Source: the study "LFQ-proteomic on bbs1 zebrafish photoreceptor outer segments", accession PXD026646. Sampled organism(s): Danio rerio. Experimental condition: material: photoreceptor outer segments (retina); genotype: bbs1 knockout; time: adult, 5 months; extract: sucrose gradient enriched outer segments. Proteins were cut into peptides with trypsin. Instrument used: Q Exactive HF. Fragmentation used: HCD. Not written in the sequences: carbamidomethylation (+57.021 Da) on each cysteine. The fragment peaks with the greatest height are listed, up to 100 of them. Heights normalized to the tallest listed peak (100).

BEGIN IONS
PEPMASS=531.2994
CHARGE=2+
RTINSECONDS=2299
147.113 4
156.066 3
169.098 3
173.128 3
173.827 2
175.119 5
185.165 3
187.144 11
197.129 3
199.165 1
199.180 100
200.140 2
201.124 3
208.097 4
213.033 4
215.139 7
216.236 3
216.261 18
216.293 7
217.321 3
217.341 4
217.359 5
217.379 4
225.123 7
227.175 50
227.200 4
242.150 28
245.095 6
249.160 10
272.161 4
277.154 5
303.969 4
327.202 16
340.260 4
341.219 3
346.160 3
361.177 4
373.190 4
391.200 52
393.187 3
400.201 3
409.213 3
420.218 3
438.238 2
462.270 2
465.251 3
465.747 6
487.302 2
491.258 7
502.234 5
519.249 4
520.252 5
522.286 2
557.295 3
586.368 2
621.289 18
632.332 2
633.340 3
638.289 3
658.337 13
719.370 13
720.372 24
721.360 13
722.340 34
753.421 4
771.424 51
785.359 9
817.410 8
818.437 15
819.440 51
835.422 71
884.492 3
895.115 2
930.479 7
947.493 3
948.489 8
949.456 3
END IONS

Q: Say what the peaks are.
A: y1 = 147.11, y3 = 391.20, y4 = 520.25, y5 = 621.29, y6 = 722.34, y7 = 835.42, b2 = 227.18, b3 = 340.26, y3-CH4SO = 327.20, y3-H2O = 373.19, y4-H2O = 502.23, y5-CH4SO = 557.30, y6-CH4SO = 658.34, y7-CH4SO = 771.42, y7-H2O = 817.41, y7-H2O++ = 409.21, y8-H2O++ = 465.75, a2 = 199.18, precursor-H2O++ = 522.29, LT-CO internal = 187.14, LT-H2O internal = 197.13, LT internal = 215.14, PM(ox) internal = 245.10

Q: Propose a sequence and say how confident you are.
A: IILTTEPM(ox)K [high, 99%]

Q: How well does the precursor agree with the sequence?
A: Calculated m/z 531.2992 implies an error of +0.4 ppm.

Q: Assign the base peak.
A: Ion a2 is the peak at m/z 199.180: the first 2 residues (II), charge 1+, minus CO.